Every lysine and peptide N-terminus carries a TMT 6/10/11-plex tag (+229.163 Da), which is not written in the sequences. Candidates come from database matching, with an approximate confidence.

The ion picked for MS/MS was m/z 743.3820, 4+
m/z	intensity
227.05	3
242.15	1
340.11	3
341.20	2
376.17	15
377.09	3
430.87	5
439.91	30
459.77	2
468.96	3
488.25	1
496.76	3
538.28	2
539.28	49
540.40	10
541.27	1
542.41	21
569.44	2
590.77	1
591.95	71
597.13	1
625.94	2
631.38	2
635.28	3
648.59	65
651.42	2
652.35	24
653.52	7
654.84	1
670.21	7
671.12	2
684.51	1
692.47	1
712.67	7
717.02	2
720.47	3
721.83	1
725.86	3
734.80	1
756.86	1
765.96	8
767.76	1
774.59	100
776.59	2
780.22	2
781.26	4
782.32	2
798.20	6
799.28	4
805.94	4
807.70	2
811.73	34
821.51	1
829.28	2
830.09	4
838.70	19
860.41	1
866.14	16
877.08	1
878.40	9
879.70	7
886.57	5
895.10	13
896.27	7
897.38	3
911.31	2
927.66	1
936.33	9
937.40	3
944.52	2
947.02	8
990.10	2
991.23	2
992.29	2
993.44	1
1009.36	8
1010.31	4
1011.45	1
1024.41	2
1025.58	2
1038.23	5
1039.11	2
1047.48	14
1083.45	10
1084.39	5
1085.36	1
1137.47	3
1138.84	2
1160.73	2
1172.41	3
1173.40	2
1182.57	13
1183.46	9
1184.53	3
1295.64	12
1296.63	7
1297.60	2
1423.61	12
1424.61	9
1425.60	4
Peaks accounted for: {"376.17": "y1", "539.28": "y2", "652.35": "y3", "781.26": "y4", "878.40": "y5", "439.91": "y5^2", "496.76": "y6^2", "725.86": "y10^2", "774.59": "y11^2", "838.70": "y12^2", "895.10": "y13^2", "936.33": "b6", "1083.45": "b7", "542.41": "b7^2", "1182.57": "b8", "591.95": "b8^2", "1295.64": "b9", "648.59": "b9^2", "1423.61": "b10", "990.10": "b15^2", "1047.48": "b16^2", "377.09": "y1 13C", "540.40": "y2 13C", "653.52": "y3 13C", "782.32": "y4 13C", "1084.39": "b7 13C", "1183.46": "b8 13C", "1296.63": "b9 13C", "1424.61": "b10 13C"}
Ranking:
* DLDFSEFVIQPQNESNPELYK: high
Modified residues: only the fixed ones
Theoretical neutral mass: 2969.5064 Da
Share of listed intensity explained: 69%
Protein match: Ubiquitin carboxyl-terminal hydrolase 11 (USP11, P51784)
Protein positions: 851-871

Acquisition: The sample comes from Homo sapiens. The proteins underwent trypsin digestion. Tandem mass spectra were obtained on LTQ Orbitrap by means of CID fragmentation. Fragment m/z values are accurate only to about 0.5.